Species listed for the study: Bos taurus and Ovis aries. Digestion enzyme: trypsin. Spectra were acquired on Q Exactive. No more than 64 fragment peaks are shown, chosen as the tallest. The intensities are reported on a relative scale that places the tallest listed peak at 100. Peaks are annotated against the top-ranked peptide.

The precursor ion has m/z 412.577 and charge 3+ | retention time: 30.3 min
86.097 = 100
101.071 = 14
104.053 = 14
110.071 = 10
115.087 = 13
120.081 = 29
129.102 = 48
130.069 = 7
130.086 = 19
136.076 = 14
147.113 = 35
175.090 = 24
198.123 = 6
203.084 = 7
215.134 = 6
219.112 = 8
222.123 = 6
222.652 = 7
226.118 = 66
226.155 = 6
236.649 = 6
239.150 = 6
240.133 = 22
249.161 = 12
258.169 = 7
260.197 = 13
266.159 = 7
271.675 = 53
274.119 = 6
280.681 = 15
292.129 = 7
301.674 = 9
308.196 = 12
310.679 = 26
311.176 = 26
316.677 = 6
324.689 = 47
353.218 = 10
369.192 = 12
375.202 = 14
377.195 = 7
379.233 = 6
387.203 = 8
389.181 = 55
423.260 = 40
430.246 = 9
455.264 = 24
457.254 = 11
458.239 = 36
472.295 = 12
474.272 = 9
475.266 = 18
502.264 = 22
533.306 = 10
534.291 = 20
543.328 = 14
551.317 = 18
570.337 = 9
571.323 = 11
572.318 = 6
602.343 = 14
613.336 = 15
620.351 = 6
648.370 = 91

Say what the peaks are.
- 147.113: y1 +K
- 260.197: y2 +L
- 423.260: y3 +Y
- 551.317: y4 +Q
- 648.370: y5 +P
- 324.689: y5^2
- 475.266: b4
- 129.102: y1-H2O
- 130.086: y1-NH3
- 533.306: y4-H2O
- 534.291: y4-NH3
- 239.150: b2-H2O
- 240.133: b2-NH3
- 120.081: b2-H2O^2
- 387.203: b3-NH3
- 457.254: b4-H2O
- 458.239: b4-NH3
- 570.337: b5-H2O
- 571.323: b5-NH3
- 101.071: a1
- 198.123: int(PQ-CO)
- 219.112: int(FA)
- 226.118: int(PQ)
- 292.129: int(QY)
- 389.181: int(PQY)
- 502.264: int(LPQY)
- 86.097: imm(L/I)
- 136.076: imm(Y)

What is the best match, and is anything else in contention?
QKFALPQYLK
Probability: 0.99

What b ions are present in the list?
b4.

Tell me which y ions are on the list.
y1, y2, y3, y4 and y5.